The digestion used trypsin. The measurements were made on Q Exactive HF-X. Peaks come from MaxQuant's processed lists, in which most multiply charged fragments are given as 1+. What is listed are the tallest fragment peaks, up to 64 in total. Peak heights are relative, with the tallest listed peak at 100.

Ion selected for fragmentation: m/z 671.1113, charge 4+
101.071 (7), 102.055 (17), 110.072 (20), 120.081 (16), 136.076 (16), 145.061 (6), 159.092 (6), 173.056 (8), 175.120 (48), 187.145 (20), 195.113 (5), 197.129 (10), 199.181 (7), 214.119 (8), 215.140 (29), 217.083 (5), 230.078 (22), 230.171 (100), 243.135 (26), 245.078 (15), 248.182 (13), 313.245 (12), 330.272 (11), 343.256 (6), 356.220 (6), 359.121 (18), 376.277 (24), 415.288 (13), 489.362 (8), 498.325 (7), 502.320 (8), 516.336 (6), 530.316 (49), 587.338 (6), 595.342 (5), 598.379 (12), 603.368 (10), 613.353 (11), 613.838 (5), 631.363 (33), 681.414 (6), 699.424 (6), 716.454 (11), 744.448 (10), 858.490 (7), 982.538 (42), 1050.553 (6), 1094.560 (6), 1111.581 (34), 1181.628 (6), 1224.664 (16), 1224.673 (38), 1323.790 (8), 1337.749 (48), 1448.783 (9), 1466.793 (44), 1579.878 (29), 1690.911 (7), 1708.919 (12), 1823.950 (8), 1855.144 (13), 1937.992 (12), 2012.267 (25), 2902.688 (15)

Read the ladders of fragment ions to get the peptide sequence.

The precursor at m/z 671.1113, charge 4+, has a neutral mass of 2680.416 Da.

Start at 19.018 (water plus a proton) and follow the y series from the C-terminus:
y1 175.120: +156.102 = R
y? 982.538: +807.418 = a gap of unknown composition
y? 1111.581: +129.043 = E
y? 1224.664: +113.083 = L/I
y? 1337.749: +113.085 = L/I
y? 1466.793: +129.044 = E
y? 1579.878: +113.085 = L/I
y? 1708.919: +129.041 = E
y? 1823.950: +115.031 = D
y? 1937.992: +114.042 = N
Gap between the last y ion and the whole peptide (MH+): 743.43 = a gap of unknown composition

With a proton (1.007) as the starting point, the b ladder from the N-terminus reads:
b2 173.056: +172.049 = a gap consistent with D + G
b3 530.316: +357.260 = K(+229.16)
b4 631.363: +101.047 = T
b5 744.448: +113.085 = L/I
b6 858.490: +114.042 = N

Reading, N- to C-terminus: [172.049 Da]K(tmt)TLNDELELLE[807.418 Da]R (unresolved stretches are given as masses). I and L are not distinguished.

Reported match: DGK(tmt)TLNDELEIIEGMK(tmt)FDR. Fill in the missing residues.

- DG: calculated 172.048, observed 172.049
- GMK(tmt)FD: calculated 807.415, observed 807.418
Peptide mass: 2680.415 Da (calculated).

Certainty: 99%
Ions assigned: {"230.17": "whole tag", "530.32": "b3", "175.12": "y1", "1337.75": "y9", "1466.79": "y10", "982.54": "y6", "1111.58": "y7", "631.36": "b4", "215.14": "internal TL", "1579.88": "y11", "243.14": "internal EL", "230.08": "internal ND", "187.15": "internal TL-CO", "359.12": "internal NDE", "102.06": "Imm-E", "1224.66": "y8", "120.08": "Imm-F", "245.08": "internal DE", "415.29": "internal GK(tmt)", "1708.92": "y12", "1937.99": "y14", "716.45": "a5", "613.35": "b4-H2O", "603.37": "a4", "744.45": "b5", "197.13": "internal TL-H2O", "1448.78": "y10-H2O", "1823.95": "y13", "502.32": "a3", "173.06": "b2", "498.33": "internal GK(tmt)T-H2O", "1690.91": "y12-H2O", "858.49": "b6", "516.34": "internal GK(tmt)T", "145.06": "a2", "356.22": "internal LEI", "1094.56": "y7-NH3", "217.08": "internal DE-CO"}